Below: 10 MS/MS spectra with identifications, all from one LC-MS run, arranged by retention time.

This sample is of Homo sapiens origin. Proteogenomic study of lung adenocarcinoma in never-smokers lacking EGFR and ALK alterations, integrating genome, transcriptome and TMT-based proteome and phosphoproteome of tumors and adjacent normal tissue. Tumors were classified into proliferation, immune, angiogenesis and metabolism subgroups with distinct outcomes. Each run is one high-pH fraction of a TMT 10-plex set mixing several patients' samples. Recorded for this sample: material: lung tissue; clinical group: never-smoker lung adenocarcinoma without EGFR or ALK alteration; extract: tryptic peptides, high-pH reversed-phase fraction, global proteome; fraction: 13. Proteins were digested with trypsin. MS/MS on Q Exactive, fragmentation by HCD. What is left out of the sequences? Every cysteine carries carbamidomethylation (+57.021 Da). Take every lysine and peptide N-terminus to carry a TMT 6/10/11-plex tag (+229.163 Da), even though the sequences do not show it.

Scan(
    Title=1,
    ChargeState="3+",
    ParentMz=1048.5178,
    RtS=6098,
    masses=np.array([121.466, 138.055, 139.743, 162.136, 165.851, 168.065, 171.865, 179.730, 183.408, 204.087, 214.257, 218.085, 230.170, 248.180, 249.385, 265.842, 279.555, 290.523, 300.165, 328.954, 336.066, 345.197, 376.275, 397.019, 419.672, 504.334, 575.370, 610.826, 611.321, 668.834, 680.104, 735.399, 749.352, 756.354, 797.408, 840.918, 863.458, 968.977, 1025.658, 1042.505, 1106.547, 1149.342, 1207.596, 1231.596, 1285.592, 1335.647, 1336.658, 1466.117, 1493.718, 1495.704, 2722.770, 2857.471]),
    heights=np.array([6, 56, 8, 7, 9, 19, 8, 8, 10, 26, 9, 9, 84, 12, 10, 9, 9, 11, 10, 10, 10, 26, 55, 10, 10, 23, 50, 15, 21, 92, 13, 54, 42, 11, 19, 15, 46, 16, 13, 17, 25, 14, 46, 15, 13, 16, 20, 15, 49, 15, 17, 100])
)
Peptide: DTTSDKDDSLGSQQTNEQCAQK
Match confidence: secure
Close rivals: none in contention
Share of listed intensity explained: 54%; From protein: Nuclear autoantigen Sp-100 (SP100, P23497); Species: Homo sapiens; Observed mass: 3142.532 Da
Interpreted peaks:
230.170	tag ion
345.197	b1
376.275	y1
504.334	y2
575.370	y3
611.321	b7^2
668.834	b8^2
735.399	y4
749.352	b5
797.408	b11^2
840.918	b12^2
863.458	y5
968.977	b14^2
1042.505	p-H2O^3
1106.547	y7
1207.596	y8
1335.647	y9
1336.658	b8

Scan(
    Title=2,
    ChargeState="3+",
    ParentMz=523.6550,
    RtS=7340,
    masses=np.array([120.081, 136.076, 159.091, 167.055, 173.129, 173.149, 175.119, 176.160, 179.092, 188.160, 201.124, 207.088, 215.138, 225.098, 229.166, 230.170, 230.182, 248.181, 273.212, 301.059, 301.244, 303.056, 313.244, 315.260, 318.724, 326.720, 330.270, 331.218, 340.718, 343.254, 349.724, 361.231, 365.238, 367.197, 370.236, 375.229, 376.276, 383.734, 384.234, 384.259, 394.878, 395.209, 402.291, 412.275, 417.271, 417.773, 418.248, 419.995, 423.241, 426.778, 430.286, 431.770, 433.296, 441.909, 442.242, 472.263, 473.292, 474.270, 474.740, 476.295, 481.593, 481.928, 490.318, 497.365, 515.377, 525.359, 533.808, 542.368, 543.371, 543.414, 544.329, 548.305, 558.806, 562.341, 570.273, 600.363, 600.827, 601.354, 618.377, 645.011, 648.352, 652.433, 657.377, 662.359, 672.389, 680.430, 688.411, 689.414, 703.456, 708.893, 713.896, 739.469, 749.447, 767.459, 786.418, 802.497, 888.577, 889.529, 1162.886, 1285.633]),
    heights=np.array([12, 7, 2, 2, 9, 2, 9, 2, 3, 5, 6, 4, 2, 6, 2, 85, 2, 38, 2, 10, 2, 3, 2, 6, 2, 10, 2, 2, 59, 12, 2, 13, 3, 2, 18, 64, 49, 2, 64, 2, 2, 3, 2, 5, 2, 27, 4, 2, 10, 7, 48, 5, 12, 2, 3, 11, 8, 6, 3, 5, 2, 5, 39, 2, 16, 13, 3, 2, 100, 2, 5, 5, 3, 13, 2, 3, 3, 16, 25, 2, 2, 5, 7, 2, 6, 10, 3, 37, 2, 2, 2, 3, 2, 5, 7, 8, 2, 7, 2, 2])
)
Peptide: LSLHSIAQNK
Match confidence: secure
Close rivals: none in contention
Share of listed intensity explained: 68%; From protein: Guanine nucleotide exchange factor VAV2 (VAV2, P52735); Species: Homo sapiens; Observed mass: 1567.943 Da
Interpreted peaks:
173.129	internal SL-CO
201.124	internal SL
207.088	internal HS-H2O
225.098	internal HS
230.170	tag ion
315.260	a1
340.718	b4^2
343.254	b1
375.229	b5-H2O^2
376.276	y1
384.234	b5^2
402.291	a2
412.275	b2-H2O
430.286	b2
431.770	b6-H2O^2
473.292	y2-NH3
476.295	b7^2
490.318	y2
515.377	a3
525.359	b3-H2O
543.371	b3
600.363	y3-H2O
601.354	y3-NH3
618.377	y3
652.433	a4
672.389	y4-NH3
680.430	b4
689.414	y4
739.469	a5
749.447	b5-H2O
767.459	b5
802.497	y5
889.529	y6

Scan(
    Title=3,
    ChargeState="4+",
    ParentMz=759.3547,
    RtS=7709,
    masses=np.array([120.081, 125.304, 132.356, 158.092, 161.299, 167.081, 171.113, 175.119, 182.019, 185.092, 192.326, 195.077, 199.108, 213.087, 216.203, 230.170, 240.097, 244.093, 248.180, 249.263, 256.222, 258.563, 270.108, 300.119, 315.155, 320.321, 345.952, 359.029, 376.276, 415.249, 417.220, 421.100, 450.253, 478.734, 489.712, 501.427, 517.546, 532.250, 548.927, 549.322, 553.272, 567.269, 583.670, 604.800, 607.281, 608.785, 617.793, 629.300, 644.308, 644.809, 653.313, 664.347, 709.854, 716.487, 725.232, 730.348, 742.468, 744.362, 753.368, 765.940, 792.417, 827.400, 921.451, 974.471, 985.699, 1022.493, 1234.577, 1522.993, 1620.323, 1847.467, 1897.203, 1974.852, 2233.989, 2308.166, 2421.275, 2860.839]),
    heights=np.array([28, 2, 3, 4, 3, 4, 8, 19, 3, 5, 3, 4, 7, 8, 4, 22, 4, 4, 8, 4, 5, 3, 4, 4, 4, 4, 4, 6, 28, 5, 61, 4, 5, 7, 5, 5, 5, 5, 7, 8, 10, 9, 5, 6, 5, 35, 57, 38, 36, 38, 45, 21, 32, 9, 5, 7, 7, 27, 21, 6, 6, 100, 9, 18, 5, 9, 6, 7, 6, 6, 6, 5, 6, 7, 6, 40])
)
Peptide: GYVDQEM(+15.99)ETALSSSSETFPTPDGQGR
Match confidence: probable
Close rivals: none in contention
Share of listed intensity explained: 38%; From protein: Epiplakin (EPPK1, P58107); Species: Homo sapiens; Observed mass: 3033.390 Da
Interpreted peaks:
120.081	imm(F)
158.092	y1-NH3
175.119	y1
230.170	tag ion
270.108	internal PDG
315.155	y6^2
417.220	y4
450.253	b2
478.734	y9-H2O^2
532.250	y5
549.322	b3
629.300	y6
664.347	b4
730.348	y7
792.417	b5
827.400	y8
921.451	b6
974.471	y9
1234.577	b9-CH4SO

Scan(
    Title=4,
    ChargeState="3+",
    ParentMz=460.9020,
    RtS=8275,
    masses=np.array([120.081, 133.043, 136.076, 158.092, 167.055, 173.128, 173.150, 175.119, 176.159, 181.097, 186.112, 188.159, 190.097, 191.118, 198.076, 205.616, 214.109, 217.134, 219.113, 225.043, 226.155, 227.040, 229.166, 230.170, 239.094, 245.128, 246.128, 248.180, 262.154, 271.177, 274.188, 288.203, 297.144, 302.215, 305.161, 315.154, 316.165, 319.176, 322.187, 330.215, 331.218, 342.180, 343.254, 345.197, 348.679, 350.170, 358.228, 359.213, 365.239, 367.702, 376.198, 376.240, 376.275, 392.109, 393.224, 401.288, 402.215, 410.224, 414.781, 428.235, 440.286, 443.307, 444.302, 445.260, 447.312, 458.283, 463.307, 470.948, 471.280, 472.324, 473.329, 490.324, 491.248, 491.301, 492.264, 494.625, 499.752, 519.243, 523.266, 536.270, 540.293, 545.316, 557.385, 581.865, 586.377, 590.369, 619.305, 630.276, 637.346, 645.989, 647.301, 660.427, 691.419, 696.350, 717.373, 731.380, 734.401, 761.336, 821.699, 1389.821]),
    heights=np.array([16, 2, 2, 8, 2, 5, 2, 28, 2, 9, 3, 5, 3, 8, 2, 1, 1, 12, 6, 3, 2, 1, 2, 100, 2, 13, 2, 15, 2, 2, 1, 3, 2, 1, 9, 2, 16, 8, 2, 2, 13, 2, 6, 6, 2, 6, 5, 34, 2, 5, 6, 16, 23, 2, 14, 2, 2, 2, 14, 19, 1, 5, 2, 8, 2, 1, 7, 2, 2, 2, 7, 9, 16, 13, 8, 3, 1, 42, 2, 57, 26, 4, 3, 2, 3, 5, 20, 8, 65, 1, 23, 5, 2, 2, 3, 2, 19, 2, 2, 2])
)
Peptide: ECQPPFAFR
Match confidence: secure
Close rivals: none in contention
Share of listed intensity explained: 60%; From protein: Integrin beta-2 (ITGB2, P05107); Species: Homo sapiens; Observed mass: 1379.684 Da
Interpreted peaks:
120.081	imm(F)
133.043	imm(C(cam))
158.092	y1-NH3
175.119	y1
191.118	internal FA-CO
217.134	internal PF-CO
219.113	internal FA
230.170	tag ion
245.128	internal PF
305.161	y2-NH3
316.165	internal PFA
319.176	y5^2
322.187	y2
331.218	a1
342.180	internal PPF
359.213	b1
367.702	y6^2
376.198	y3-NH3
393.224	y3
491.248	a2
519.243	b2
523.266	y4-NH3
540.293	y4
619.305	a3
630.276	b3-NH3
637.346	y5
647.301	b3
717.373	y6-NH3
734.401	y6

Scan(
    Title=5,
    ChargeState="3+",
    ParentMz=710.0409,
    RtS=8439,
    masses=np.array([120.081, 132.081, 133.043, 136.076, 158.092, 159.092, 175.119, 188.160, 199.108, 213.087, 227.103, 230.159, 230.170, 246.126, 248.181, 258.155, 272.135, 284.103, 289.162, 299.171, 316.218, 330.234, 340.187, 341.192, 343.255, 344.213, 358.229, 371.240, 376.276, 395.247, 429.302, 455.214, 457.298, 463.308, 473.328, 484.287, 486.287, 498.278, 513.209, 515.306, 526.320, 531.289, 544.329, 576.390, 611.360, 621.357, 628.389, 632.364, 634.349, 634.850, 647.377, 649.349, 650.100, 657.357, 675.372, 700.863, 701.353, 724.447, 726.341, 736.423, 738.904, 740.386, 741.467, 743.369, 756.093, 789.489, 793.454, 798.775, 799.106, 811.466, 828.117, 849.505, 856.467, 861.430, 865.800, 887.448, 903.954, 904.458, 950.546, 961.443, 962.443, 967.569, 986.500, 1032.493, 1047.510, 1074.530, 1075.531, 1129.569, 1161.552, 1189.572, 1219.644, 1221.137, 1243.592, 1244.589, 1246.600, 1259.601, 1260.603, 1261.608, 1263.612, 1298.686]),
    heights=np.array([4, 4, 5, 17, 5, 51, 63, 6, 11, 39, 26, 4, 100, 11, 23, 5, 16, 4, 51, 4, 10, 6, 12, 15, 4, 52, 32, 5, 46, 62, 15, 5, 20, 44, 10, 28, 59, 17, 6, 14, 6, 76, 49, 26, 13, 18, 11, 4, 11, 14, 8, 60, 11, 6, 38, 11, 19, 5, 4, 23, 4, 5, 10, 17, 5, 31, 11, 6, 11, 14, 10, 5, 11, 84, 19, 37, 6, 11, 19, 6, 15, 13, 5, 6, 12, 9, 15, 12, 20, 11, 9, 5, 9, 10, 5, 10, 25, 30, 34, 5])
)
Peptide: QQYPDWNPEILPSRR
Match confidence: secure
Close rivals: none in contention
Share of listed intensity explained: 38%; From protein: Zinc finger protein 638 (ZNF638, Q14966); Species: Homo sapiens; Observed mass: 2127.101 Da
Interpreted peaks:
136.076	imm(Y)
158.092	y1-NH3
159.092	imm(W)
175.119	y1
230.170	tag ion
258.155	y4^2
330.234	a1
340.187	internal PEI
341.192	internal PSR
358.229	b1
371.240	y6^2
484.287	y8^2
486.287	b2
498.278	y4-NH3
513.209	internal PDWN
515.306	y4
611.360	y5-NH3
621.357	a3
628.389	y5
634.349	y10^2
634.850	y10^2 M+1
649.349	b3
724.447	y6-NH3
740.386	y12^2
741.467	y6
861.430	b5
950.546	y8-NH3
967.569	y8
1047.510	b6
1161.552	b7

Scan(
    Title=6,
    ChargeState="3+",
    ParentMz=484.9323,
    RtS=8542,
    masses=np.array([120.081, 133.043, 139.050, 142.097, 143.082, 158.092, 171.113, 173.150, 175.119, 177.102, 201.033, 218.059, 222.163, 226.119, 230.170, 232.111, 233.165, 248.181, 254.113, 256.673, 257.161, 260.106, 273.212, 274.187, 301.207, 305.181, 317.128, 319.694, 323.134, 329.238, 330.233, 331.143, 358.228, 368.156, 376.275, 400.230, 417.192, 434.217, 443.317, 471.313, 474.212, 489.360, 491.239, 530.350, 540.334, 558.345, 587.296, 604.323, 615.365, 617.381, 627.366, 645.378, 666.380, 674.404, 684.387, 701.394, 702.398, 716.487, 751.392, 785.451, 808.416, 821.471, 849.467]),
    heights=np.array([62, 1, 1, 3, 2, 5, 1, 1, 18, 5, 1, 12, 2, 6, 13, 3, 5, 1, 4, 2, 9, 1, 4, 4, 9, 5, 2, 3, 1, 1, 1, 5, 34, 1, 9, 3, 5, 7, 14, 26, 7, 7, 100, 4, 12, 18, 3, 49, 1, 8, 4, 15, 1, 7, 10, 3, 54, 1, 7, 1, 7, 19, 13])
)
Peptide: AGLSSGFIGCVR
Match confidence: secure
Close rivals: none in contention
Share of listed intensity explained: 89%; From protein: Basement membrane-specific heparan sulfate proteoglycan core protein (HSPG2, P98160); Species: Homo sapiens; Observed mass: 1451.775 Da
Interpreted peaks:
120.081	imm(F)
133.043	imm(C(cam))
158.092	y1-NH3
171.113	internal GL
175.119	y1
218.059	internal GC
230.170	tag ion
232.111	internal CV-CO
257.161	y2-NH3
260.106	internal CV
273.212	a1
274.187	y2
301.207	b1
317.128	internal GCV
330.233	a2
331.143	internal IGC
358.228	b2
417.192	y3-NH3
434.217	y3
443.317	a3
471.313	b3
474.212	y4-NH3
491.239	y4
530.350	a4
540.334	b4-H2O
558.345	b4
587.296	y5-NH3
604.323	y5
617.381	a5
627.366	b5-H2O
645.378	b5
674.404	a6
684.387	b6-H2O
702.398	b6
751.392	y6
808.416	y7
821.471	a7
849.467	b7

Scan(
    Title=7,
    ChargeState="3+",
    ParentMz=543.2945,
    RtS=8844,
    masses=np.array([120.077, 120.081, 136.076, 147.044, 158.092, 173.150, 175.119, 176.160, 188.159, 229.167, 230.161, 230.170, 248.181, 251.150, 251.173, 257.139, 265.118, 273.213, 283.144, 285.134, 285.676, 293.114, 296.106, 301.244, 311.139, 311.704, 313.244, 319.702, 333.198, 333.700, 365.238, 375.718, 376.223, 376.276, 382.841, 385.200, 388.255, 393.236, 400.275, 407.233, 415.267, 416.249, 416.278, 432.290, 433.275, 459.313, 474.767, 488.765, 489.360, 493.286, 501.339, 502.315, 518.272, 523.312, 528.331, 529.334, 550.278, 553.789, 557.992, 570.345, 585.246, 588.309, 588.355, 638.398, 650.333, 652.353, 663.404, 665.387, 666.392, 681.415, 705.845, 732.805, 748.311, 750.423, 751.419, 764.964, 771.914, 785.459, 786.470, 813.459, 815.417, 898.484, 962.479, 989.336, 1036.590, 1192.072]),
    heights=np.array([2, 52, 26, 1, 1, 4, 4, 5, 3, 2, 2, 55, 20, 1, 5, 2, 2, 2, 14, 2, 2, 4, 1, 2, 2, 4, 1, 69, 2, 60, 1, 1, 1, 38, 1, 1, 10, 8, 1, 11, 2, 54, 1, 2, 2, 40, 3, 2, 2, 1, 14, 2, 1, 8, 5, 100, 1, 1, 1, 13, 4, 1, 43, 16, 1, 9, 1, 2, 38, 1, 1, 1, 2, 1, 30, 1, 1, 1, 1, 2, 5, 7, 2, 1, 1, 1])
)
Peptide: WLHFYEM(+15.99)K
Match confidence: secure
Close rivals: none in contention
Share of listed intensity explained: 76%; From protein: Ester hydrolase C11orf54 (C11orf54, Q9H0W9); Species: Homo sapiens; Observed mass: 1626.862 Da
Interpreted peaks:
120.081	imm(F)
136.076	imm(Y)
230.170	tag ion
251.150	internal LH
257.139	internal HF-CO
265.118	internal YE-CO
283.144	internal FY-CO
285.134	internal HF
293.114	internal YE
311.139	internal FY
333.700	b3^2
376.276	y1
388.255	a1
407.233	b4^2
416.249	b1
459.313	y2-CH4SO
488.765	b5^2
501.339	a2
523.312	y2
529.334	b2
550.278	y6^2
588.355	y3-CH4SO
638.398	a3
652.353	y3
666.392	b3
751.419	y4-CH4SO
813.459	b4
815.417	y4
898.484	y5-CH4SO
962.479	y5

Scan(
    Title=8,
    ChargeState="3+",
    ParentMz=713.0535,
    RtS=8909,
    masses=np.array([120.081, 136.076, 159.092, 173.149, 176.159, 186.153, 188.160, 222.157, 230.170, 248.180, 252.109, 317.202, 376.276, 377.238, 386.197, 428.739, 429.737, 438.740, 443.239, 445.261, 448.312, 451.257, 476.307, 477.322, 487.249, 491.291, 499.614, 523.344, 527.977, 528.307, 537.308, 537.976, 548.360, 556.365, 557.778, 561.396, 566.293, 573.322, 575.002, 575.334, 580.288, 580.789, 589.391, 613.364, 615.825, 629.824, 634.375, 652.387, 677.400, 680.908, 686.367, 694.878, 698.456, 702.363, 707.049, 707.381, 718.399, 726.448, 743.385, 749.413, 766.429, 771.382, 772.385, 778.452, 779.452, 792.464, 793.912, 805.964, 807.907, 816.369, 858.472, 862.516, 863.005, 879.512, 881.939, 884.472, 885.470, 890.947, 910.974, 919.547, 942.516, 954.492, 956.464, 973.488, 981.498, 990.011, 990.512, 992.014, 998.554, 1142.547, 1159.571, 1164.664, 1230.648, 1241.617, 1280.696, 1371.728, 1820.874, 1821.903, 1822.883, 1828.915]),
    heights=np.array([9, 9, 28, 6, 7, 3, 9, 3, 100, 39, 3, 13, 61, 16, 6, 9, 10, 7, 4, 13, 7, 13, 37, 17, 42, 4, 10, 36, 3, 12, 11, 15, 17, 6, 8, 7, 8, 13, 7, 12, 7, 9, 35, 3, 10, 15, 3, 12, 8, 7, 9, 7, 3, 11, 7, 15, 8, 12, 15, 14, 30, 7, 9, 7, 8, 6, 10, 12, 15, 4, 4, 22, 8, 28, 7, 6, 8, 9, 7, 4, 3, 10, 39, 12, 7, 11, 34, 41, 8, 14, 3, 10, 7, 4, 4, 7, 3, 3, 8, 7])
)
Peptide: SQQERDWVLNEFK
Match confidence: secure
Close rivals: none in contention
Share of listed intensity explained: 47%; From protein: Probable ATP-dependent RNA helicase DDX5 (DDX5, P17844); Species: Homo sapiens; Observed mass: 2136.139 Da
Interpreted peaks:
120.081	imm(F)
159.092	imm(W)
230.170	tag ion
317.202	b1
376.276	y1
429.737	b5^2
445.261	b2
487.249	b6^2
523.344	y2
573.322	b3
580.288	b7^2
580.789	b7^2 M+1
629.824	b8^2
634.375	y3-H2O
652.387	y3
686.367	b9^2
702.363	b4
707.049	p-H2O^3
707.381	p-NH3^3
718.399	y9^2
743.385	b10^2
766.429	y4
807.907	b11^2
858.472	b5
879.512	y5
910.974	y12^2
956.464	b6-NH3
973.488	b6
1142.547	b7-NH3
1159.571	b7
1164.664	y7
1241.617	b8-NH3
1371.728	b9

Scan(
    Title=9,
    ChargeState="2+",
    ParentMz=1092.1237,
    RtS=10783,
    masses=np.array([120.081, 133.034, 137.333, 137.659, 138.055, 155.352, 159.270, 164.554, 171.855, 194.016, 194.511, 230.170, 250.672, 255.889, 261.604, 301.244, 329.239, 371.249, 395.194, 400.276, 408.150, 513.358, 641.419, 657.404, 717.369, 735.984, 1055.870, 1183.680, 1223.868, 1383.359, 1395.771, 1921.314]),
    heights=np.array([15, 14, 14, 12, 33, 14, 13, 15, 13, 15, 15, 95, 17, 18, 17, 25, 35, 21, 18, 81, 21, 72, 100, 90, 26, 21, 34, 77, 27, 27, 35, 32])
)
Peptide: VALQFPDQLLGDAVAVAAR
Match confidence: probable
Close rivals: none in contention
Share of listed intensity explained: 59%; From protein: 2-(3-amino-3-carboxypropyl)histidine synthase subunit 2 (DPH2, Q9BQC3); Species: Homo sapiens; Observed mass: 2182.233 Da
Interpreted peaks:
120.081	imm(F)
230.170	tag ion
301.244	a1
329.239	b1
400.276	b2
513.358	b3
641.419	b4
657.404	y7
1183.680	y12
1395.771	y14

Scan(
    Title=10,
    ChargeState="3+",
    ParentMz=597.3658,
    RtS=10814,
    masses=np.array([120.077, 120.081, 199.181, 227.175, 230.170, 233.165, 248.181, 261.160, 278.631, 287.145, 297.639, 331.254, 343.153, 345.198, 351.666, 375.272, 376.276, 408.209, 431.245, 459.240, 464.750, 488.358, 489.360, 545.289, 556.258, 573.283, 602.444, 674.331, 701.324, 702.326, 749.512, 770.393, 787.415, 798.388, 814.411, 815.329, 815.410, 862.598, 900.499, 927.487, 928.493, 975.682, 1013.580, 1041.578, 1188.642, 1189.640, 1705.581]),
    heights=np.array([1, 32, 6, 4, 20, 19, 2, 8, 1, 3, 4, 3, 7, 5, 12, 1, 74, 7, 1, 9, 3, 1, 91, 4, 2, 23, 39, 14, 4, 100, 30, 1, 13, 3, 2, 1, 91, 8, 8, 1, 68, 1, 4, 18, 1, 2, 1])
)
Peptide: DNNELLLFILK
Match confidence: secure
Close rivals: none in contention
Share of listed intensity explained: 92%; From protein: DNA replication licensing factor MCM2 (MCM2, P49736); Species: Homo sapiens; Observed mass: 1789.076 Da
Interpreted peaks:
120.081	imm(F)
199.181	internal LL-CO
227.175	internal LL
230.170	tag ion
233.165	internal LF-CO
261.160	internal LF
345.198	b1
376.276	y1
431.245	a2
459.240	b2
489.360	y2
545.289	a3
556.258	b3-NH3
573.283	b3
602.444	y3
674.331	a4
702.326	b4
749.512	y4
787.415	a5
798.388	b5-NH3
815.410	b5
862.598	y5
900.499	a6
928.493	b6
975.682	y6
1013.580	a7
1041.578	b7
1188.642	b8